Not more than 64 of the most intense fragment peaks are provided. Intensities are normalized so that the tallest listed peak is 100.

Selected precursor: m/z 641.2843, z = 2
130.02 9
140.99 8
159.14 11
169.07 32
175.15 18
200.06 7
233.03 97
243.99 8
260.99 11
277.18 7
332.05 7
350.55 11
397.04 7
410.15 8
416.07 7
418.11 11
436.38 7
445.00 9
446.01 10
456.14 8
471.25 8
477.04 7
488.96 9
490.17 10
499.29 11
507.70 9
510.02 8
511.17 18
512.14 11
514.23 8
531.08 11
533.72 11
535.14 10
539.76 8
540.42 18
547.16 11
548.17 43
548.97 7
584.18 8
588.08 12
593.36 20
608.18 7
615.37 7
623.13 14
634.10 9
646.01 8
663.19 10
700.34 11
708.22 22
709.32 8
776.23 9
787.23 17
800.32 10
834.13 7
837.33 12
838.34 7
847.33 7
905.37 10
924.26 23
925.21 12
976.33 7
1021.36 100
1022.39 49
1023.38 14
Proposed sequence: M(+15.99)IPSEC(+57.02)PFER (almost certain, 99%)
PTMs: oxidation on M1 and carbamidomethylation on C6; Elemental formula: C54H84N14O18S2; Precursor error: +0.9 ppm; Intensity explained: 47%; Bond coverage: 6 of 9; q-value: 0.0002; Protein: Mo-dependent nitrogenase-like (Tery_4114, Q10XA2); Location: 183-192; Neutral mass: 1280.554 Da
Explained peaks:
175.15,y1
548.17,y4
708.22,y5
837.33,y6
924.26,y7
1021.36,y8
511.17,y8++
260.99,b2
445.00,b4
410.15,y6-H2O++
233.03,a2
709.32,y5 iso1
838.34,y6 iso1
925.21,y7 iso1
1022.39,y8 iso1

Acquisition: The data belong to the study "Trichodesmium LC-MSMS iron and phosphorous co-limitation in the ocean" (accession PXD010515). The analysed material came from Trichodesmium erythraeum IMS101. Recorded for this sample: strain: IMS101. The digestion used trypsin. Spectra were acquired on Orbitrap Fusion. Low-resolution MS/MS; allow 0.5 m/z on fragment masses.